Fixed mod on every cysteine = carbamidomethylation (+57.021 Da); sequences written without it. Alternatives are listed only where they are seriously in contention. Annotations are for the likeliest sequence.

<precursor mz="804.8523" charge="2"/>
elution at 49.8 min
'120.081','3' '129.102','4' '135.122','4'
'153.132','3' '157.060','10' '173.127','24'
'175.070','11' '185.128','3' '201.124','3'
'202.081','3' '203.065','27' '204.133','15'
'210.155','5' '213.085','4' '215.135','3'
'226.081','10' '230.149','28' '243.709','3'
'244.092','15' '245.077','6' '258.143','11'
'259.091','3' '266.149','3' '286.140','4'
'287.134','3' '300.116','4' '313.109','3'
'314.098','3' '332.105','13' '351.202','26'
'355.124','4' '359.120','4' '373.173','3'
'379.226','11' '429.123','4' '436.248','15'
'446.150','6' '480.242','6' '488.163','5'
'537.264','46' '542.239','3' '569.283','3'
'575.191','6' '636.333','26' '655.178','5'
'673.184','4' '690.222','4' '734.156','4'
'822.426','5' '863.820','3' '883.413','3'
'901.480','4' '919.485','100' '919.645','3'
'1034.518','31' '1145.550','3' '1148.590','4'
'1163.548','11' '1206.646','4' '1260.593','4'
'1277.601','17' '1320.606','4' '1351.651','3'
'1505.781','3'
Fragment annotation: 204.133 (y2), 351.202 (y3), 480.242 (y4), 537.264 (y5), 636.333 (y6), 822.426 (y8), 919.485 (y9), 1034.518 (y10), 1163.548 (y11), 1277.601 (y12), 203.065 (b2), 332.105 (b3), 446.150 (b4), 575.191 (b5), 690.222 (b6), 901.480 (y9-H2O), 1145.550 (y11-H2O), 314.098 (b3-H2O), 429.123 (b4-NH3), 673.184 (b6-NH3), 175.070 (a2), 213.085 (internal DP), 226.081 (internal EN-H2O), 244.092 (internal EN), 245.077 (internal DE), 286.140 (internal VGE), 300.116 (internal DPS), 359.120 (internal DEN), 488.163 (internal DENE), 120.081 (imm F)
First choice: SDENEDPSVVGEFKG
How sure: firm
Competing matches: none close
Modifications: none; Elemental formula: C67H101N17O29; Calculated mass: 1607.6951 Da; Precursor error: -3.1 ppm; Matched intensity: 68%; Cleavages seen: 11 of 14; Source protein: Myoferlin (MYOF, Q9NZM1); Protein positions: 1508-1522; Residues the ladder does not order: S1-D2, S8-V9, K14-G15

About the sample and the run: This one is from Homo sapiens. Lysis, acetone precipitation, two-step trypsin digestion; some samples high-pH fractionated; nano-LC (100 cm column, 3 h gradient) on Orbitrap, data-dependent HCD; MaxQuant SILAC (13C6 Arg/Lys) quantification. Conditions of this sample: strain: HCA2-hTert; material: primary fibroblasts; genotype: ATG7 knockout; treatment: heavy SILAC labeling (13C6 Arg, 13C6 Lys); time: 4 days of labeling; medium: SILAC MEM with 15% dialyzed FBS; setting: confluent quiescent culture. Fragmentation mode: HCD.